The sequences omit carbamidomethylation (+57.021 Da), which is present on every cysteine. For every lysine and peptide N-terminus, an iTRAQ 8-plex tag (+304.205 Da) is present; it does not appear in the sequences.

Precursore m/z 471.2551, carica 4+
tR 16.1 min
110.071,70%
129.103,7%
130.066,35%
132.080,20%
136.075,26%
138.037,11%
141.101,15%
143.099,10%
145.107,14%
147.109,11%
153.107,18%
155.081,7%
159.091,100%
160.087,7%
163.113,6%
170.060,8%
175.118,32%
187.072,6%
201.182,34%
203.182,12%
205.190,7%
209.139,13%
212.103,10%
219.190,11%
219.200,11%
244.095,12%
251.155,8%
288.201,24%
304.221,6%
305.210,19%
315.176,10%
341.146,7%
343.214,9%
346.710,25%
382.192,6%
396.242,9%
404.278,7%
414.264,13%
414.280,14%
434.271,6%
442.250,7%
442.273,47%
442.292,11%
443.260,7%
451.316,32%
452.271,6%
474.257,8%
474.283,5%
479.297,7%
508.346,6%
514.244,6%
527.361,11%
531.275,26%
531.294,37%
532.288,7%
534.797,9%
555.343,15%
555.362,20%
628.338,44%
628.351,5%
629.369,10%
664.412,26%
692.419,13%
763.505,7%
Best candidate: HLHVYNWPGGELR (confident)
Mods: only the fixed ones
Molecular formula: C80[13C]7H128N25[15N]O21
Monoisotopic mass: 1880.9953 Da
Cleavages seen: 9 of 12
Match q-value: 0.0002
Precursor neutral mass: 1880.991 Da
Residues whose order the peaks leave open: Y5-N6, G9-E11
Peak assignments: imm. H at 110.07; imm. Y at 136.08; internal PG at 155.08; imm. W at 159.09; y1 at 175.12; internal GE at 187.07; internal PGG at 212.10; y2 at 288.20; cleaved tag at 305.21; internal PGGE at 341.15; b3++ at 346.71; b4++ at 396.24; a1 at 414.28; b1 at 442.27; a2 at 527.36; y5 at 531.29; b6++ at 534.80; b2 at 555.36; y6 at 628.34; a3 at 664.41; b3 at 692.42

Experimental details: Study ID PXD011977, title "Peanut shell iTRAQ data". Sample origin: Arachis hypogaea. Conditions of this sample: run type: fraction series; material: shell; extract: high-pH reversed-phase peptide fraction; itraq channels: mixed treatment conditions. Proteins were digested with trypsin. Acquisition was done on TripleTOF 5600.